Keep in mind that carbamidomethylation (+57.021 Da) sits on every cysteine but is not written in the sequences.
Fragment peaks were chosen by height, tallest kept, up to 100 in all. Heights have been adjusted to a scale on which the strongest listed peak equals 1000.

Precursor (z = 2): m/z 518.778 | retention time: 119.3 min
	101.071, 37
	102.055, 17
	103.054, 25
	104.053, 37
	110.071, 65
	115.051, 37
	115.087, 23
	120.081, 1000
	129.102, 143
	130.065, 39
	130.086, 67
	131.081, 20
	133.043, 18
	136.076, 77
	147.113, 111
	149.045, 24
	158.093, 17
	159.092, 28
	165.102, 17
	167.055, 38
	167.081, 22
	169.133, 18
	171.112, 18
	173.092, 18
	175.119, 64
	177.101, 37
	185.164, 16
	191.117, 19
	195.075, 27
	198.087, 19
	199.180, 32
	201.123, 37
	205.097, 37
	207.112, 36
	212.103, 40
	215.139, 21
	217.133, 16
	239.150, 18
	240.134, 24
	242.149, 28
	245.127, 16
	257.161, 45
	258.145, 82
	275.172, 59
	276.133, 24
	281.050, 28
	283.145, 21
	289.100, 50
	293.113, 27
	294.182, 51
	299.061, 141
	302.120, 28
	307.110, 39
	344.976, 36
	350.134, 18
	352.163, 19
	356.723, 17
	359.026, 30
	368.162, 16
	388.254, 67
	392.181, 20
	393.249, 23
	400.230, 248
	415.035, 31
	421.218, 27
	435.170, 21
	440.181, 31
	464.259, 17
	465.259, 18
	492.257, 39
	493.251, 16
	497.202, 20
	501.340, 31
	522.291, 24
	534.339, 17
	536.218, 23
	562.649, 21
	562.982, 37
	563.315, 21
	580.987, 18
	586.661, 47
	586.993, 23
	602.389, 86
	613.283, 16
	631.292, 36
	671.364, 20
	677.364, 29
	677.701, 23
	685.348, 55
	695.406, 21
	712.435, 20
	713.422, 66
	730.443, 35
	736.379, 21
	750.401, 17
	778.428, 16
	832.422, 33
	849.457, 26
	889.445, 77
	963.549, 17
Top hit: [Formyl]-MFQTLIQK 85%
Modified residues: formylation on the N-terminus
Formula: C47H77N11O13S
Monoisotopic mass: 1035.5423 Da
Intensity explained: 47%
Bonds covered: 6 of 7
Source protein: ATP synthase F(0) complex subunit j, mitochondrial (Atp5mj, P56379)
Location: 1-8
Stretches of unproven order: M1-F2
Fragment annotation: y1+ 147.113; y2+ 275.172; y3+ 388.254; y4+ 501.340; y5+ 602.389; y6+ 730.443; b2+ 307.110; b3+ 435.170; b4+ 536.218; y1-H2O+ 129.102; y1-NH3+ 130.086; y2-H2O+ 257.161; y2-NH3+ 258.145; y6-H2O+ 712.435; y6-NH3+ 713.422; y6-H2O++ 356.723; b2-H2O+ 289.100; b5-H2O+ 631.292; TL internal 215.139; IQ internal 242.149; FQ internal 276.133; immonium Q 101.071; immonium M 104.053; immonium F 120.081

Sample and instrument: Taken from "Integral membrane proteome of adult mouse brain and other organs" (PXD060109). Material from Mus musculus was analysed. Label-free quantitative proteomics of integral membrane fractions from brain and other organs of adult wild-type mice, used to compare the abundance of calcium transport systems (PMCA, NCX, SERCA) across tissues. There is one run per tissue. Recorded for this sample: genotype: wild type; material: kidney; extract: integral membrane fraction (carbonate-extracted); time: adult. The protease used was trypsin.